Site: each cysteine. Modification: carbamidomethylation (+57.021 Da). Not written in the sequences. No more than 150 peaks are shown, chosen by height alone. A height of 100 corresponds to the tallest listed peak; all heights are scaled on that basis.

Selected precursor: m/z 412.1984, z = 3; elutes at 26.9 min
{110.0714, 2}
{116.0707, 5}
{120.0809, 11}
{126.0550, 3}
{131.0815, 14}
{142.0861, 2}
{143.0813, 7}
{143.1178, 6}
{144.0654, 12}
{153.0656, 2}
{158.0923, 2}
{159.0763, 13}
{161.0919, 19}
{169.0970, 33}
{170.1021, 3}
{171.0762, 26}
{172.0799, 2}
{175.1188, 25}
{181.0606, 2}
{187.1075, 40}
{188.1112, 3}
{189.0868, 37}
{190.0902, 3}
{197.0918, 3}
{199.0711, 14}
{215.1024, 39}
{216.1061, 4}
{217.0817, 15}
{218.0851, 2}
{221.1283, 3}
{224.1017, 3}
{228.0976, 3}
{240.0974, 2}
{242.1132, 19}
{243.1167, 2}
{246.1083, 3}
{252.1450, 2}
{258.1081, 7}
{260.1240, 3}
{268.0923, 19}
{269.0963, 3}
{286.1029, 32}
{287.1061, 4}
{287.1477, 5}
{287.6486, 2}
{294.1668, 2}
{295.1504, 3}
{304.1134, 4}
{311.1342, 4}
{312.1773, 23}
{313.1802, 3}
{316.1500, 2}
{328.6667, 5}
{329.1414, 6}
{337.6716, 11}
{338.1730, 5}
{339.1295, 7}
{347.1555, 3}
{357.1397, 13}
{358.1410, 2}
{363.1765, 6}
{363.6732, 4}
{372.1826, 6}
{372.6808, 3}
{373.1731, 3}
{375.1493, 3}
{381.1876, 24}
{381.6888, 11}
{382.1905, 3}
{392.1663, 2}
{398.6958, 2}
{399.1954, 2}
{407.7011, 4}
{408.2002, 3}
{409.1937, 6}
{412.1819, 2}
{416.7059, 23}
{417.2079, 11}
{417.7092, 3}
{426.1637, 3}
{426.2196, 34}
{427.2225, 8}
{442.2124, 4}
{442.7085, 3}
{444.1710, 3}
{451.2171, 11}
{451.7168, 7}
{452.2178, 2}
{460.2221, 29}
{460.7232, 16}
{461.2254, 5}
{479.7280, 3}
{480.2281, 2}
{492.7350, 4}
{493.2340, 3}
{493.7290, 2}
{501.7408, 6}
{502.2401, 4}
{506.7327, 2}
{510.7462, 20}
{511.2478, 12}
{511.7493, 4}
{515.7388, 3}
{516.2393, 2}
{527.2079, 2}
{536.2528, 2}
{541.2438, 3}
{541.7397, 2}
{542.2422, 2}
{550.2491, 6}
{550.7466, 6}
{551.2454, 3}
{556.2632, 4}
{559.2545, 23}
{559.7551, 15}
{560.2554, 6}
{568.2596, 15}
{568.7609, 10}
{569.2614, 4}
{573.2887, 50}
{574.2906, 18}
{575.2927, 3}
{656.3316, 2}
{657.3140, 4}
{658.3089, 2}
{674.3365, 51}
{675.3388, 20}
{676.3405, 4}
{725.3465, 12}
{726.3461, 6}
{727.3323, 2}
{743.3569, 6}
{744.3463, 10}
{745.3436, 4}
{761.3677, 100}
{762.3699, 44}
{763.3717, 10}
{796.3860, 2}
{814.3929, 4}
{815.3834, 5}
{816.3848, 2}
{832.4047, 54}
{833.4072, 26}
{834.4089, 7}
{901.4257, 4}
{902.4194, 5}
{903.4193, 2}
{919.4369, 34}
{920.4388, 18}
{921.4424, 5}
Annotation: 110.07 immonium H, 120.08 immonium F, 131.08 internal SA-CO, 158.09 y1-NH3, 159.08 internal SA, 161.09 internal TS-CO, 171.08 internal TS-H2O, 172.08 internal TS-H2O+i, 175.12 y1, 187.11 a2, 188.11 a2+i, 189.09 internal TS, 190.09 internal TS+i, 197.09 b2-H2O, 199.07 internal DT-H2O, 215.10 b2, 216.11 b2+i, 217.08 internal DT, 218.09 internal DT+i, 228.10 internal SAS-H2O, 242.11 internal TSA-H2O, 243.12 internal TSA-H2O+i, 246.11 internal SAS, 260.12 internal TSA, 286.10 internal DTS-H2O, 287.11 internal DTS-H2O+i, 287.15 y4^2, 287.65 y4^2+i, 294.17 y2-H2O, 295.15 y2-NH3, 304.11 internal DTS, 312.18 y2, 313.18 y2+i, 316.15 b3, 328.67 y5-H2O^2, 337.67 y5^2, 338.17 y5^2+i, 347.16 internal TSAS, 372.18 y6-H2O^2, 372.68 y6-H2O^2+i, 375.15 internal DTSA, 381.19 y6^2, 381.69 y6^2+i, 382.19 y6^2+2i, 407.70 y7-H2O^2, 408.20 y7-H2O^2+i, 409.19 y3-NH3, 416.71 y7^2, 417.21 y7^2+i, 417.71 y7^2+2i, 426.22 y3, 427.22 y3+i, 451.22 y8-H2O^2, 451.72 y8-H2O^2+i, 452.22 y8-H2O^2+2i, 460.22 y8^2, 460.72 y8^2+i, 461.23 y8^2+2i, 501.74 y9-H2O^2, 502.24 y9-H2O^2+i, 510.75 y9^2, 511.25 y9^2+i, 511.75 y9^2+2i, 556.26 y4-NH3, 559.25 y10-H2O^2, 559.76 y10-H2O^2+i, 560.26 y10-H2O^2+2i, 568.26 y10^2, 568.76 y10^2+i, 569.26 y10^2+2i, 573.29 y4, 574.29 y4+i, 575.29 y4+2i, 656.33 y5-H2O, 657.31 y5-NH3, 674.34 y5, 675.34 y5+i, 676.34 y5+2i, 743.36 y6-H2O, 744.35 y6-NH3, 745.34 y6-NH3+i, 761.37 y6, 762.37 y6+i, 763.37 y6+2i, 814.39 y7-H2O, 815.38 y7-NH3, 816.38 y7-NH3+i, 832.40 y7, 833.41 y7+i, 834.41 y7+2i, 901.43 y8-H2O, 919.44 y8, 920.44 y8+i, 921.44 y8+2i
Best candidate: VDTSASTFNHR
Confidence in the match: high
Mods: none
Elemental formula: C51H79N17O19
Error: -0.4 ppm
Bond coverage: 10 of 10
From protein: Sex comb on midleg-like protein 4 (SCML4, Q8N228)
Taxon: Homo sapiens

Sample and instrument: Origin (species): Homo sapiens. The fragmentation method was HCD.